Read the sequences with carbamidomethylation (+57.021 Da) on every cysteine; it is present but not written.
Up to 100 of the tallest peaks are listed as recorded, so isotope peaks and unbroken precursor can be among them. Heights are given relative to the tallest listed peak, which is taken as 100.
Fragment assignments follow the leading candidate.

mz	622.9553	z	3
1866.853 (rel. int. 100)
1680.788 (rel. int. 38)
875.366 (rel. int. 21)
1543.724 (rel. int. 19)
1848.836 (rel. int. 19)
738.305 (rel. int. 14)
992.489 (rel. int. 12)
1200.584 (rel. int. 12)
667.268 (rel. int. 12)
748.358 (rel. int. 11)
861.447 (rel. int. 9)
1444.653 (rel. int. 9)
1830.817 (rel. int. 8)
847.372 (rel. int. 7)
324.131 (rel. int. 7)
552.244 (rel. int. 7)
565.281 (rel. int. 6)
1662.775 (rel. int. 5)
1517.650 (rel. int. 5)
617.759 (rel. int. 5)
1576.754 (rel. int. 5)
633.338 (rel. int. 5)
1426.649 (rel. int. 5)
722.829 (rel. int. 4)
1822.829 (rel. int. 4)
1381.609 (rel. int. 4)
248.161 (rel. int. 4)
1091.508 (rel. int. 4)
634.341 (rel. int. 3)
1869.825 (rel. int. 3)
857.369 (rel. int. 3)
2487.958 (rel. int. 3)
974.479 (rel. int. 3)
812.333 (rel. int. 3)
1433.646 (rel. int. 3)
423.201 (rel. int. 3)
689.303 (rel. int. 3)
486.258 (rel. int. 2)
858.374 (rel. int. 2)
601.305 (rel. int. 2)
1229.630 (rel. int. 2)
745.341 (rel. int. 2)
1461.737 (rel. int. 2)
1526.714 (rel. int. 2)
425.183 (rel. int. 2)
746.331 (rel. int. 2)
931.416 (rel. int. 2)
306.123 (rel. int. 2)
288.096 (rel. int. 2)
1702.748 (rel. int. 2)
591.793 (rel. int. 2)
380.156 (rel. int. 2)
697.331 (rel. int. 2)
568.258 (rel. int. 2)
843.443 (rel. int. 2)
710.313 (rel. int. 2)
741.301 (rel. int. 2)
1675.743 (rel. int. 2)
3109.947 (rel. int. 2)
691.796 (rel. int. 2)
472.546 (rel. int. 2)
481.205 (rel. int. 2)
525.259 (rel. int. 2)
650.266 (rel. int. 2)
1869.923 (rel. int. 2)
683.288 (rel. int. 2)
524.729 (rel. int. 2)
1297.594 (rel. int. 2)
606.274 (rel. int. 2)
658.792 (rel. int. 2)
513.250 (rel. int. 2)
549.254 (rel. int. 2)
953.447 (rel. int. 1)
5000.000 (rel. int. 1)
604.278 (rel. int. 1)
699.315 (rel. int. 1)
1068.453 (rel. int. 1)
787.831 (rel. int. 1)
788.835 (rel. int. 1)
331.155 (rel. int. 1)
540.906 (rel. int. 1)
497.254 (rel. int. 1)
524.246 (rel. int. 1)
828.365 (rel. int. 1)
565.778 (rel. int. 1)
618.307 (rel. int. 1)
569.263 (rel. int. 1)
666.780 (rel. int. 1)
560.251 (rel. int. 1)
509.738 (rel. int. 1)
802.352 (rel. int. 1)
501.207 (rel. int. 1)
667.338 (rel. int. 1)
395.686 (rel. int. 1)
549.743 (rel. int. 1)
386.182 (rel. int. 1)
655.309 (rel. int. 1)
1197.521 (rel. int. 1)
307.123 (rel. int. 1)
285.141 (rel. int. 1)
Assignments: y2 +TK 248.161, y5 +FHT 633.338, y6 +D 748.358, y7 +I 861.447, y8 +M 992.489, y9++ +H 565.281, y10 +A 1200.584, y12 +ED 1444.653, y12++ 722.829, y13 +V 1543.724, y14 +H 1680.788, b3 +GEH 324.131, b4 +V 423.201, b5 +E 552.244, b6 +D 667.268, b7 +A 738.305, b8 +H 875.366, b10++ +MI 560.251, b11++ +D 617.759, y7-H2O 843.443, y8-H2O 974.479, y10-H2O++ 591.793, y11-H2O 1297.594, y12-H2O 1426.649, y13-NH3 1526.714, y14-H2O 1662.775, b3-H2O 306.123, b15-H2O 1702.748, a5 524.246, a7 710.313, a8 847.372, precursor 1866.853, internal FHT 386.182, internal HVED 481.205, internal DFHT 501.207, internal IDFH 513.250, y9++ M+1 565.778, y5 M+1 634.341
Assignment: GEHVEDAHMIDFHTTK [0.99]
Modified residues: none; Monoisotopic mass: 1865.8366 Da; Mass error: +4.0 ppm; Explained intensity: 70%; Order not shown by the fragments: G1-E2, F12-T14, T15-K16

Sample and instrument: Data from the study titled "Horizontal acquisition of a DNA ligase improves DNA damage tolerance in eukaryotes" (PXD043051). The sample was sourced from Adineta vaga. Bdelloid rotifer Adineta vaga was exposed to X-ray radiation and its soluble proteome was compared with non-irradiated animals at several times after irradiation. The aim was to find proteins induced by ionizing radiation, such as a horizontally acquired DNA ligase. Experimental condition: material: whole animal soluble protein extract. The proteins underwent trypsin digestion. Run on timsTOF Pro.